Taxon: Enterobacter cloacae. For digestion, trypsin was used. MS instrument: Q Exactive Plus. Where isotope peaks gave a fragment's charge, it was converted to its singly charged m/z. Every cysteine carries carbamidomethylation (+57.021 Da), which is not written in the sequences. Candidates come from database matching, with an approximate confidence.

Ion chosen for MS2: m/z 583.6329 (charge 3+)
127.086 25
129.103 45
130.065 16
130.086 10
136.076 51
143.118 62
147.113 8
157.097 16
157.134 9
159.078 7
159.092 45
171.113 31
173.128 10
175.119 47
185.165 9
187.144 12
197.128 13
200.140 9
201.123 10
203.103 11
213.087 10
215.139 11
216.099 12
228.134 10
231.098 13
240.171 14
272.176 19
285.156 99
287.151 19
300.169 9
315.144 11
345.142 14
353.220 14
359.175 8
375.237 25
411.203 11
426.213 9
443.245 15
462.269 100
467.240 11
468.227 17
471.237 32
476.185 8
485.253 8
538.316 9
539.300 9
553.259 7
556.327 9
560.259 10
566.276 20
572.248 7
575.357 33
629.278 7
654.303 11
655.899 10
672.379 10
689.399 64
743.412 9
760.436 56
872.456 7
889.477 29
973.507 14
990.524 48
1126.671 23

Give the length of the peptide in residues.
16 residues.

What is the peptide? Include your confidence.
1) GLTENMLTEANLSSLR [0.99]

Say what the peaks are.
175.119 → y1
375.237 → y3
462.269 → y4
575.357 → y5
689.399 → y6
760.436 → y7
889.477 → y8
990.524 → y9
171.113 → b2
743.412 → y7-NH3
872.456 → y8-NH3
973.507 → y9-NH3
143.118 → a2
173.128 → int LS-CO
187.144 → int LT-CO
197.128 → int LT-H2O
200.140 → int NL-CO
201.123 → int LS
203.103 → int TE-CO
213.087 → int TE-H2O
215.139 → int LT
228.134 → int NL
231.098 → int TE
345.142 → int TEN
359.175 → int NML
476.185 → int TENM

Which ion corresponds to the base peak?
The ion observed at m/z 462.269 is y4. It represents the last 4 residues (SSLR), charge 1+.

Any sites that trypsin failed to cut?
Missed sites: 0.

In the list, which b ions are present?
b2.

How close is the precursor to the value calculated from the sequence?
The m/z calculates to 583.6331, so the error is -0.3 ppm.